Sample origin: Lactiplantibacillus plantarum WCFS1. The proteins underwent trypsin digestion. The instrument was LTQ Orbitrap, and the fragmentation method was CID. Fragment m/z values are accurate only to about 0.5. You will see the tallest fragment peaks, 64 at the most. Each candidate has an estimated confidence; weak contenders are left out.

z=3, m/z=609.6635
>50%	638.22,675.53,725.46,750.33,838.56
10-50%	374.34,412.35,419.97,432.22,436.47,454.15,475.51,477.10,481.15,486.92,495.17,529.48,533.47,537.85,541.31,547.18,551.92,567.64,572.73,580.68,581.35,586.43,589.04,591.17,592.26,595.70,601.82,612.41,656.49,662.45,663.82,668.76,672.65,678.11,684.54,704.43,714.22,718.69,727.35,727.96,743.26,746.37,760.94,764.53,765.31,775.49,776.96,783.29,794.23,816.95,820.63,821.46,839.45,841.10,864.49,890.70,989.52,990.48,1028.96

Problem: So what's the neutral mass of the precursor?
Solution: The value is 1825.969 Da, the product of (m/z − 1.00728) and 3.

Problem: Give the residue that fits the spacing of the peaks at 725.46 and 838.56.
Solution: Difference 113.10, in line with leucine or isoleucine (L/I) (residue mass 113.08).

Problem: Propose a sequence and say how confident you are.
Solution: KASSSVGSWVISYTNLK
ID confidence: secure, 99%

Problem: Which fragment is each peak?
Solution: 374.34 -> y3; 419.97 -> y7^2; 475.51 -> y4; 551.92 -> b11^2; 586.43 -> b12-18^2; 595.70 -> b12^2; 704.43 -> b8; 725.46 -> y6; 727.35 -> b14^2 or y13^2; 838.56 -> y7; 839.45 -> y7 M+1; 841.10 -> b16^2 or y16-18^2; 989.52 -> b10